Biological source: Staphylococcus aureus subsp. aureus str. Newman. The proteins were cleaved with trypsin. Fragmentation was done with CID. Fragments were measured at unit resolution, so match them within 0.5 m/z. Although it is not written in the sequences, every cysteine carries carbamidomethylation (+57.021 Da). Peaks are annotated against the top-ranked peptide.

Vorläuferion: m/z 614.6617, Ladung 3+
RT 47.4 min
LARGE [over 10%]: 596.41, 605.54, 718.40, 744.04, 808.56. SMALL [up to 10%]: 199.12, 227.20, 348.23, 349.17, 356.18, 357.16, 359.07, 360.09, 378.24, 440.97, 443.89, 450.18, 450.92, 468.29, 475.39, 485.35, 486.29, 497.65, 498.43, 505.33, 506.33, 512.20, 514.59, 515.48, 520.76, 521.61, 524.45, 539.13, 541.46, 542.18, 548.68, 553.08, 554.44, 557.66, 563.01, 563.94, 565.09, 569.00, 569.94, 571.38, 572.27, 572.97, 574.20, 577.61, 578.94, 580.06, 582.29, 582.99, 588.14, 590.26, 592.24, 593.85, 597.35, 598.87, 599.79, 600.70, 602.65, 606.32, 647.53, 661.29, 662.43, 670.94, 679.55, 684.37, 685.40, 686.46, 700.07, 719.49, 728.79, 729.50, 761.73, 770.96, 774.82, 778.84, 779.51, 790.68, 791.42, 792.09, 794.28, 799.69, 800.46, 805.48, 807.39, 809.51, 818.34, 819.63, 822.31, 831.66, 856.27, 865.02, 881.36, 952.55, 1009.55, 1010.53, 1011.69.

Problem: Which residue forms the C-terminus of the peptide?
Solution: The residue is lysine (K).

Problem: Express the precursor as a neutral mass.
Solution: It is 1840.963 Da, since (m/z − 1.00728) × 3 gives that value.

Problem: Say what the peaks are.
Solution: 590.26 = y5; 718.40 = y6; 831.66 = y7; 679.55 = y11++; 744.04 = y12++; 808.56 = y13++; 865.02 = y14++; 227.20 = b2; 563.01 = b9++; 684.37 = b11++; 799.69 = y13-H2O++; 582.29 = b5-NH3; 199.12 = a2; 719.49 = y6 M+1

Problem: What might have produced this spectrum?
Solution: IIEENRQQIQDTLNK - 99%